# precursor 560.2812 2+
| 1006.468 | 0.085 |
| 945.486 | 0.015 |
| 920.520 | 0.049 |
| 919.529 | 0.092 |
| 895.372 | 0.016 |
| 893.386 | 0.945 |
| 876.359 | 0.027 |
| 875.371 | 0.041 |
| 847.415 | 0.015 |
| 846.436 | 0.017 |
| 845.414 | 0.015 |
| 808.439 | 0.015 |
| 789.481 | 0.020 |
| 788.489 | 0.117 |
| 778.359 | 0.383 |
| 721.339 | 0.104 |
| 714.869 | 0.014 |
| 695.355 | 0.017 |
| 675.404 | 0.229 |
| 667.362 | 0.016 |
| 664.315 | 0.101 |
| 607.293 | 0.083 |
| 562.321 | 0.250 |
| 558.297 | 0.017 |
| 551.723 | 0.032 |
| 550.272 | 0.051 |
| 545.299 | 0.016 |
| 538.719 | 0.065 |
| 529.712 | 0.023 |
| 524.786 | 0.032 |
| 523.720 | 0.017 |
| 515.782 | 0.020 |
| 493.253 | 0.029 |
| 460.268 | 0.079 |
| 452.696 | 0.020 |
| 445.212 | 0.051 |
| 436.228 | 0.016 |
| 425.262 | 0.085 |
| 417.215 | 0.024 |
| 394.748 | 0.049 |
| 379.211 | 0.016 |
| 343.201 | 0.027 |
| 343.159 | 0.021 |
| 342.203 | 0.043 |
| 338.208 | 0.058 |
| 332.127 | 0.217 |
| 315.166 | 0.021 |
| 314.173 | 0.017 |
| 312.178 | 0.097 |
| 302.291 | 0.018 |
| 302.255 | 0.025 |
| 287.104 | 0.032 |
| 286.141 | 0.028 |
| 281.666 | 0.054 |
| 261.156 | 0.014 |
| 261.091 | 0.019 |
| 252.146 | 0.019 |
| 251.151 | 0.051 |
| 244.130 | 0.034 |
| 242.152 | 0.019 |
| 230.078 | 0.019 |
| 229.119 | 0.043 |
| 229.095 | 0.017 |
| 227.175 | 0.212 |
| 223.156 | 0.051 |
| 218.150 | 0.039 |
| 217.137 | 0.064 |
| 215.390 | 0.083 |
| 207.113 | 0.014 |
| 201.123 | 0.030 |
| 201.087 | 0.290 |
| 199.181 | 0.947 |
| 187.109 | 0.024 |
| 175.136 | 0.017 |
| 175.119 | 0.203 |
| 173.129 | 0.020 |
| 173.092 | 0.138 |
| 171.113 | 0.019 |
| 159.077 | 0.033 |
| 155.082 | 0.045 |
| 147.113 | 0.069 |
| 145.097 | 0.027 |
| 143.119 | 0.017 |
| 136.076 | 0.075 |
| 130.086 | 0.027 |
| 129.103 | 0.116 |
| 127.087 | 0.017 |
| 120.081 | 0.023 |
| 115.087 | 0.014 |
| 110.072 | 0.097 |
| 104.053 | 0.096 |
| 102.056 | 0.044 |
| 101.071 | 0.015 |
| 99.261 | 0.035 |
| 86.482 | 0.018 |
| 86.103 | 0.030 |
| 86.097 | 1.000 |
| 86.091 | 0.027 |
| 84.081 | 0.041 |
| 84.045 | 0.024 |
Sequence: IIDGGGGGGGGFR (high)
Formula: C47H74N16O16 | Precursor error: +0.9 ppm | Share of listed intensity explained: 54% | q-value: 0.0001 | From protein: Chromatin target of PRMT1 protein C-terminal domain-containing protein (Esi_0009_0145, D8LTS8) | Residues: 26-38 | Organism: Ectocarpus siliculosus | Precursor neutral mass: 1118.548 Da | Stretches of unproven order: G11-F12
Marked peaks: 86.10 L/I immonium; 120.08 F immonium; 175.12 y(1); 199.18 a(2); 201.12 internal ID-CO; 227.18 b(2); 229.12 internal ID; 230.08 internal DGG; 286.14 internal IDG; 342.20 b(3); 343.16 internal IDGG; 379.21 y(3); 436.23 y(4); 493.25 y(5); 550.27 y(6); 607.29 y(7); 664.32 y(8); 721.34 y(9); 778.36 y(10); 875.37 y(11)-H2O; 876.36 y(11)-NH3; 893.39 y(11); 1006.47 y(12)
Probably mixed in: AEMILHLHR, charge 2, m/z 560.31; its peaks: 201.09 b(2); 312.18 y(2); 332.13 b(3); 425.26 y(3); 445.21 b(4); 558.30 b(5); 562.32 y(4); 675.40 y(5); 695.36 b(6); 788.49 y(6); 808.44 b(7); 919.53 y(7)

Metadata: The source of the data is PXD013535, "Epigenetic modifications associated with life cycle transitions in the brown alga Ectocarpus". The origin of the sample is Ectocarpus siliculosus. Recorded for this sample: strain: Ec32; material: histones from isolated nuclei; extract: acid-extracted histones, SDS-PAGE gel band, protease digest. The proteins underwent trypsin digestion. The instrument in this experiment was Q Exactive HF-X; ions were fragmented by HCD.